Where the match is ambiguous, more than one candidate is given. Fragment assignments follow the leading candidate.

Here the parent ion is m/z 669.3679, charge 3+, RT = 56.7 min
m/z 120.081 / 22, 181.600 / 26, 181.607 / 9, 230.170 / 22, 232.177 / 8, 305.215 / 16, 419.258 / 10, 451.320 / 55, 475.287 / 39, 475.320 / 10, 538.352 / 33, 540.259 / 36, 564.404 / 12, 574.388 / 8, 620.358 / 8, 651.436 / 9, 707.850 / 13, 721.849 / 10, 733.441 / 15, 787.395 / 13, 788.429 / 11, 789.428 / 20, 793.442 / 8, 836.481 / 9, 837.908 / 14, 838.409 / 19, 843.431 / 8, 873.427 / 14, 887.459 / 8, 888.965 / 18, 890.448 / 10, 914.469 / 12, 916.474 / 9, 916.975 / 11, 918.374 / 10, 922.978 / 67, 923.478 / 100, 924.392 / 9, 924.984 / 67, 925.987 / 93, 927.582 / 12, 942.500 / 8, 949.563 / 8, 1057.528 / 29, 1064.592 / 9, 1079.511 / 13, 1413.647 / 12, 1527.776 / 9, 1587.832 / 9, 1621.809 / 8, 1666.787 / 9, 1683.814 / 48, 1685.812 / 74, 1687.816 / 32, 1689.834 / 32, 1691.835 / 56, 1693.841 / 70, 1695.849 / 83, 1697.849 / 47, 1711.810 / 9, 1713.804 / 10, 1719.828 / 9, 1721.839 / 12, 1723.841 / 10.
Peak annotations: none
First choice: unidentified

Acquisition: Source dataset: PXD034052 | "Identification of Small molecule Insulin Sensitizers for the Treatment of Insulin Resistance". Species of origin: Mus musculus. Experimental condition: multiplex: pooled TMTpro-16plex channels of mixed experimental conditions. Enzymatic digestion was performed using trypsin. Spectra were acquired by HCD fragmentation; the instrument was Orbitrap Eclipse.